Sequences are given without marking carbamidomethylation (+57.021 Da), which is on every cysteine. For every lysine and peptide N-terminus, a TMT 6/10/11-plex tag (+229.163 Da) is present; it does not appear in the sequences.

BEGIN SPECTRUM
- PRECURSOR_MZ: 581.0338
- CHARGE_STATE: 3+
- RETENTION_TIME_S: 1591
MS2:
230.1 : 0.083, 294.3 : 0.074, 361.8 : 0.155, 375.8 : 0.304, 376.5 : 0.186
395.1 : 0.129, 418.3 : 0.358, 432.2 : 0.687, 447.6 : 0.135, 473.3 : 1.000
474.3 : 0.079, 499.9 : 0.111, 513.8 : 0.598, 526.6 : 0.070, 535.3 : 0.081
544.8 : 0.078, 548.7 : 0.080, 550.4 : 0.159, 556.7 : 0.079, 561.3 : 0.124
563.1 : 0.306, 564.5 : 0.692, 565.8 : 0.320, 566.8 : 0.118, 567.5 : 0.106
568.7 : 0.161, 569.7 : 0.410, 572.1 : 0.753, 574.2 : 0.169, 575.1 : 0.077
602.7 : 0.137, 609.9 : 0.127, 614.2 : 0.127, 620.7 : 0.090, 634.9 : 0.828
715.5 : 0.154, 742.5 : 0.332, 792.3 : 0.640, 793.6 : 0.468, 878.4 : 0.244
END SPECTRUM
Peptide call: KYIYELPK (99%)
Mods: only the fixed ones
Elemental formula: C76[13C]12H140N13[15N]3O19
Precursor error: +0.1 ppm
Cleavages seen: 4 of 7
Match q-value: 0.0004
From protein: UDP-glucuronosyltransferase (Ugt2b34, Q8K154)
Location: 98-105
Species: Mus musculus
Order not shown by the fragments: K1-Y2, E5-L6, P7-K8
Peak assignments: b(2)²⁺ 375.8, b(3)²⁺ 432.2, y(2) 473.3, y(2)+i 474.3, b(4)²⁺ 513.8, b(6)²⁺ 634.9, y(4) 715.5, y(5) 878.4

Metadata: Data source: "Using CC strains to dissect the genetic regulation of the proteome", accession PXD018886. Organism of origin: Mus musculus. Proteins were cut into peptides with trypsin. Spectra from Orbitrap Fusion Lumos, fragmentation method CID. MS2 resolution: low (0.5 m/z tolerance).